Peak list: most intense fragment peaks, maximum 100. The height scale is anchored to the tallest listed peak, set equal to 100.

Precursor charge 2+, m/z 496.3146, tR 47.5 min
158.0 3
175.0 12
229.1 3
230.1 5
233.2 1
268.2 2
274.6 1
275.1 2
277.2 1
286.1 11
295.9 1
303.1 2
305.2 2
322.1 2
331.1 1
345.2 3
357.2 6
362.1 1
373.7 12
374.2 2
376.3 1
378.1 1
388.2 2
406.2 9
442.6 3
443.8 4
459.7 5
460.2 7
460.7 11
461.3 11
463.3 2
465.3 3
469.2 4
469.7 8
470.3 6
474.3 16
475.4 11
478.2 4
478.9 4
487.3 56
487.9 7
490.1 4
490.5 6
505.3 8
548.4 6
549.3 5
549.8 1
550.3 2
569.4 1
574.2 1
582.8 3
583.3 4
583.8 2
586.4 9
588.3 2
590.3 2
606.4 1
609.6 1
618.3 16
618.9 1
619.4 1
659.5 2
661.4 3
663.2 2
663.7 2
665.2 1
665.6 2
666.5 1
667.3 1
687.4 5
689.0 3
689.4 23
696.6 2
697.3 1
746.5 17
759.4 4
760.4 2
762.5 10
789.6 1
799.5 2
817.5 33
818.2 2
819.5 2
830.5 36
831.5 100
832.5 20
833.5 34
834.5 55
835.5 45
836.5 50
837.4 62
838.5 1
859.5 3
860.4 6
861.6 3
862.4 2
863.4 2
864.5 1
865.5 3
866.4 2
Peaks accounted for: y1 = 175.0, y6 = 586.4, b1 = 406.2, b2 = 505.3, b3 = 618.3, b4 = 689.4, b5 = 746.5, b6 = 817.5, y1-NH3 = 158.0, y2-NH3 = 229.1, y3-NH3 = 286.1, y4-NH3 = 357.2, y5-H2O = 469.2, y5-NH3 = 470.3
Candidates:
* [TMTpro]-TVLAGAR - 95%
Modified residues: a TMTpro tag on the N-terminus | Mass error: -0.0 ppm | Cleavages seen: 6 of 6 | Measured neutral mass: 990.615 Da

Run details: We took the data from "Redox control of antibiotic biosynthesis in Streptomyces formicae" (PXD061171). Biological source: Streptomyces formicae. Sample details: material: whole-cell biomass; medium: SFM agar; time: 5 days growth. Digestion enzyme: trypsin. Acquisition: CID on Orbitrap Eclipse. Low-resolution MS/MS; allow 0.5 m/z on fragment masses.